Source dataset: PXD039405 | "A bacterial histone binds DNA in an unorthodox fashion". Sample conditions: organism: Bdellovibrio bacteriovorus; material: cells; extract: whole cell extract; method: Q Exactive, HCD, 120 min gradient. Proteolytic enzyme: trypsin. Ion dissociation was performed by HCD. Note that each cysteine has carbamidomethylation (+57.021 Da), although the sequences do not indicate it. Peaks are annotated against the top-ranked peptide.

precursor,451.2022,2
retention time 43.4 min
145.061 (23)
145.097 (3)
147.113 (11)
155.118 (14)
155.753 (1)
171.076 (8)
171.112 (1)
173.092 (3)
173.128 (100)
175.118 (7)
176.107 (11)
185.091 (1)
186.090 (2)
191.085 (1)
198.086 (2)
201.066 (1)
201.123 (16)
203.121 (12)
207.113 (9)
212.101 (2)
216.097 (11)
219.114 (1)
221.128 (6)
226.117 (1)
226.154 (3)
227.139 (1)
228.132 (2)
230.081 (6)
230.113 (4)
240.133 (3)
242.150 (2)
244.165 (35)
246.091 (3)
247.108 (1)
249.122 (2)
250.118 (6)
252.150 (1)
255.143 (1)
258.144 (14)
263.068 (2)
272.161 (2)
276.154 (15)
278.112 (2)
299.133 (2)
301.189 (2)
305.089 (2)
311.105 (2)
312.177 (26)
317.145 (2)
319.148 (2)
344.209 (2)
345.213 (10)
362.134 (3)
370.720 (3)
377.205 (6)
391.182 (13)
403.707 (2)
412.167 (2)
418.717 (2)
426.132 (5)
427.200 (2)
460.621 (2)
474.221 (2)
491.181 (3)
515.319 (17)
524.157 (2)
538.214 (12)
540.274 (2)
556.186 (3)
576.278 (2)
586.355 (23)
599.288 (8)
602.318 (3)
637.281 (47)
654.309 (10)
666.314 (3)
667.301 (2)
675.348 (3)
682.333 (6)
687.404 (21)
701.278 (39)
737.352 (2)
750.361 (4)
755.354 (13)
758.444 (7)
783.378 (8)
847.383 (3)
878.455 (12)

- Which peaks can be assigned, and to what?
  y1+ (147.113); y2+ (276.154); y3+ (391.182); y4+ (538.214); y5+ (701.278); b2+ (201.123); y2-H2O+ (258.144); y4-CH4SO+ (474.221); y5-CH4SO+ (637.281); y6-CH4SO+ (750.361); a2+ (173.128); internal YM[+15.9949]D (426.132)

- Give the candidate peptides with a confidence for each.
  1. SLYM[+15.9949]DEK	99%

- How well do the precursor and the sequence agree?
  Error in ppm: 0.0 (calculated m/z 451.2022).

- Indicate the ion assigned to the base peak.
  That peak, m/z 173.128, is a2+: the first 2 residues (SL), charge 1+, minus CO.

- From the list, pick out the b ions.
  b2.

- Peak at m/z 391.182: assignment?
  What appears at m/z 391.182 is y3+, namely the last 3 residues (DEK), charge 1+.